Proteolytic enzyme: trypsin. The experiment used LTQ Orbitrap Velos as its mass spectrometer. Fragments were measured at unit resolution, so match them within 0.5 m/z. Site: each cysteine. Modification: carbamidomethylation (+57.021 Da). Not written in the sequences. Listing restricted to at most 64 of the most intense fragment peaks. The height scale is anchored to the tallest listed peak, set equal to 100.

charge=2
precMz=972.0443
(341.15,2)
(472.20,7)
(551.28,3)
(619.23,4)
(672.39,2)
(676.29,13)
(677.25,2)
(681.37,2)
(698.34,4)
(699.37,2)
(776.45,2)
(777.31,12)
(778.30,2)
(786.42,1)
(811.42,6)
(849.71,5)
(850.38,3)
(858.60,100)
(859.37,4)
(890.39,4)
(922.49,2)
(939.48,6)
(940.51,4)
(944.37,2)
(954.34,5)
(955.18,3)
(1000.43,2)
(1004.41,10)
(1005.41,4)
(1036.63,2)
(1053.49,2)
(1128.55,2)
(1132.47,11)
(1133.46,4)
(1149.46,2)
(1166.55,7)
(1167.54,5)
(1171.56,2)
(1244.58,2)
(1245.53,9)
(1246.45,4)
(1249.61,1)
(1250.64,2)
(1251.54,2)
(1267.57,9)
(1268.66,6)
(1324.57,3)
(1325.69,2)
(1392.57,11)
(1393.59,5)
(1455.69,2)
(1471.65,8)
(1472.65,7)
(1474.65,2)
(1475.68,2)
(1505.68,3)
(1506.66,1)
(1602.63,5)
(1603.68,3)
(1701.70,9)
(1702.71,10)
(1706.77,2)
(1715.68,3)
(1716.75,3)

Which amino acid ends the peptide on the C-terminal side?
R, arginine.

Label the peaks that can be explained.
341.15 = y3 +VGR[+10.0083], 472.20 = y4 +M, 619.23 = y5 +F, 676.29 = y6 +G, 777.31 = y7 +T, 890.39 = y8 +I, 1004.41 = y9 +N, 1132.47 = y10 +Q, 1245.53 = y11 +L, 1392.57 = y12 +F, 1505.68 = y13 +L, 858.60 = y15++ +PL, 551.28 = b5, 698.34 = b6 +F, 811.42 = b7 +L, 939.48 = b8 +Q, 1053.49 = b9 +N, 1166.55 = b10 +I, 1267.57 = b11 +T, 1324.57 = b12 +G, 1471.65 = b13 +F, 1602.63 = b14 +M, 1701.70 = b15 +V, 1149.46 = b10-NH3, 1249.61 = b11-H2O, 1250.64 = b11-NH3, 677.25 = y6 13C, 699.37 = b6 13C, 778.30 = y7 13C, 940.51 = b8 13C, 1005.41 = y9 13C, 1133.46 = y10 13C, 1167.54 = b10 13C, 1246.45 = y11 13C, 1251.54 = b11-NH3 13C, 1268.66 = b11 13C, 1325.69 = b12 13C, 1393.59 = y12 13C, 1472.65 = b13 13C, 1506.66 = y13 13C, 1603.68 = b14 13C, 1702.71 = b15 13C

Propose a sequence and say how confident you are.
1) NIPLLFLQNITGFMVGR[+10.0083]	0.99

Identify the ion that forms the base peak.
The m/z 858.60 peak is y15++, meaning the last 15 residues (PLLFLQNITGFMVGR), charge 2+.

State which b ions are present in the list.
b5, b6, b7, b8, b9, b10, b11, b12, b13, b14 and b15.

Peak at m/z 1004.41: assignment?
Ion y9 is the peak at m/z 1004.41: the last 9 residues (NITGFMVGR), charge 1+.

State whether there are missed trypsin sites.
No, none.